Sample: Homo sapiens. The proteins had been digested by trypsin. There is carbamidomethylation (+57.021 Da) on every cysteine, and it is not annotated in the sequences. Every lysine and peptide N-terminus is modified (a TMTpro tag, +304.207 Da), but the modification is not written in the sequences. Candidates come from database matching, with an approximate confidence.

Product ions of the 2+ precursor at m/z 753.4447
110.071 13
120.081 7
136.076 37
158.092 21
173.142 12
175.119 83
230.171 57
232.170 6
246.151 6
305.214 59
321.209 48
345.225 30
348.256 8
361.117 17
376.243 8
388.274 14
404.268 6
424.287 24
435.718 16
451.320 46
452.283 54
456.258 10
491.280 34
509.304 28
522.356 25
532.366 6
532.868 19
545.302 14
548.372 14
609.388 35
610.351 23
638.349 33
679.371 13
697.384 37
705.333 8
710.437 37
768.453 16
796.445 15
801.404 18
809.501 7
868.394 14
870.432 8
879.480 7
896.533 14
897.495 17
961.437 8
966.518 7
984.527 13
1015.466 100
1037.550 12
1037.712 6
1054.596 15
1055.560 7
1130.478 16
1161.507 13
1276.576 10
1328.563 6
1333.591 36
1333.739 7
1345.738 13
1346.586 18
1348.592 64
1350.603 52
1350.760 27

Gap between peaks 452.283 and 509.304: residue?
For a gap of 57.021, the match is glycine (G), with residue mass 57.021.

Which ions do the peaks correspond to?
y1 +K 451.32
y2 +A 522.36
y3 +S 609.39
y4 +T 710.44
y5 +V 809.50
y6 +S 896.53
y8 +GT 1054.60
b1 +F 452.28
b2 +G 509.30
b3 +T 610.35
b4 +S 697.38
b5 +V 796.45
b6 +T 897.50
b7 +S 984.53
b8 +A 1055.56
b4-H2O 679.37
b6-H2O 879.48
b7-H2O 966.52
b8-H2O 1037.55
a1 424.29
a5 768.45
immonium F 120.08
intact tag 305.21

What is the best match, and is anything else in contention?
FGTSVTSAK
Assignment confidence: 99%

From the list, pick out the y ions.
y1, y2, y3, y4, y5, y6 and y8.

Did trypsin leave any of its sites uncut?
Missed sites: 0.

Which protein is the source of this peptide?
Serine hydrolase BPHL (BPHL, Q86WA6), residues 35 to 43.

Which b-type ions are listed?
b1, b2, b3, b4, b5, b6, b7 and b8.